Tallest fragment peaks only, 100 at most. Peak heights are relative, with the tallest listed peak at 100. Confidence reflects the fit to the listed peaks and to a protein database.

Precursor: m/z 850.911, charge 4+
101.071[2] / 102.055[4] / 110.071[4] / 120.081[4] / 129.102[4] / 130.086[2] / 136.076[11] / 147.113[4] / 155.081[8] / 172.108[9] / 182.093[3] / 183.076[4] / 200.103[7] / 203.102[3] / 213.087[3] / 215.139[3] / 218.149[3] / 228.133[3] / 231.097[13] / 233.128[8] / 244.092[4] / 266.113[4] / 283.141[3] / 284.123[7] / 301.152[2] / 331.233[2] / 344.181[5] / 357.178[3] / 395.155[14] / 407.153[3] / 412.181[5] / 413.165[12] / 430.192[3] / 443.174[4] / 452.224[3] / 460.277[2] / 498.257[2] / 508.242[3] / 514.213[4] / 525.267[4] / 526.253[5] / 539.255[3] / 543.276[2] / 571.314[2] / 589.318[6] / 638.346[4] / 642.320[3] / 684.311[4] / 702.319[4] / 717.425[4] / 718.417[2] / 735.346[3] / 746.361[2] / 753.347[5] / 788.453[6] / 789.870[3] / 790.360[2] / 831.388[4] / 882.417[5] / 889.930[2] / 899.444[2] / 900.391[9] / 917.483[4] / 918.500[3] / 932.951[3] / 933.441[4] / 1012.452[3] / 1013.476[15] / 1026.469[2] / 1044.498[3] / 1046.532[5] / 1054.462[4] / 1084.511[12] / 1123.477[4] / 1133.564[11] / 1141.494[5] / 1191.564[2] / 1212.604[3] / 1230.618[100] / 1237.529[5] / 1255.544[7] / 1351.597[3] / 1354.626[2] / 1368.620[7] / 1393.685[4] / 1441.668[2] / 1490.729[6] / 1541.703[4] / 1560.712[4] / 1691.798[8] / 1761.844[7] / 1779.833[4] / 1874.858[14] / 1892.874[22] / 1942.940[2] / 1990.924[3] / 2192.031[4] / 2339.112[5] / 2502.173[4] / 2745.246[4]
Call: QATEILNEYFYSHLSNPYPSEEAKEELAK, 99%
PTMs: none
Formula: C153H226N36O52
Backbone bonds with an ion: 21 of 28
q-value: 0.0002
Residues the ladder does not order: Q1-A2, N7-E8, Y11-L14, S15-N16, A23-K24
Labelled peaks: [(1230.618, "y11"), (1892.874, "b16-18"), (231.097, "internal TE"), (413.165, "b4-17"), (1133.564, "y10"), (136.076, "imm Y"), (172.108, "a2"), (1691.798, "y15"), (284.123, "b3-17"), (200.103, "b2"), (1490.729, "y13"), (589.318, "y5"), (788.453, "y7"), (2339.112, "y20"), (882.417, "b8-17"), (526.253, "b5-17"), (1046.532, "y9"), (412.181, "b4-18"), (344.181, "internal TEI"), (514.213, "internal PSEEA"), (1393.685, "y12"), (1779.833, "b15-17"), (2745.246, "y23"), (638.346, "b6-18"), (917.483, "y8"), (102.055, "imm E"), (147.113, "y1"), (525.267, "b5-18"), (129.102, "y1-18"), (244.092, "internal NE"), (2192.031, "y19"), (2502.173, "y21"), (110.071, "imm H"), (120.081, "imm F"), (183.076, "b2-17"), (443.174, "internal PSEE"), (1044.498, "b9-18"), (182.093, "b2-18"), (283.141, "b3-18"), (430.192, "b4"), (213.087, "internal TE-18"), (357.178, "internal LNE"), (218.149, "y2"), (407.153, "internal NEY"), (452.224, "internal HLSN"), (789.870, "b13-18^2"), (228.133, "internal LN"), (1212.604, "y11-18"), (203.102, "internal TE-28"), (1990.924, "b17-17"), (101.071, "a1"), (543.276, "b5"), (1191.564, "b10-18"), (889.930, "b15-18^2"), (790.360, "b13-17^2"), (1354.626, "b11-18"), (331.233, "y3"), (460.277, "y4"), (1441.668, "b12-18"), (130.086, "y1-17"), (301.152, "b3"), (899.444, "b8")]

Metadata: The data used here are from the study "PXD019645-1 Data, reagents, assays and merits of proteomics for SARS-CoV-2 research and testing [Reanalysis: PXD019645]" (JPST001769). Protease: trypsin. Measurements were performed with Orbitrap Fusion Lumos as the instrument.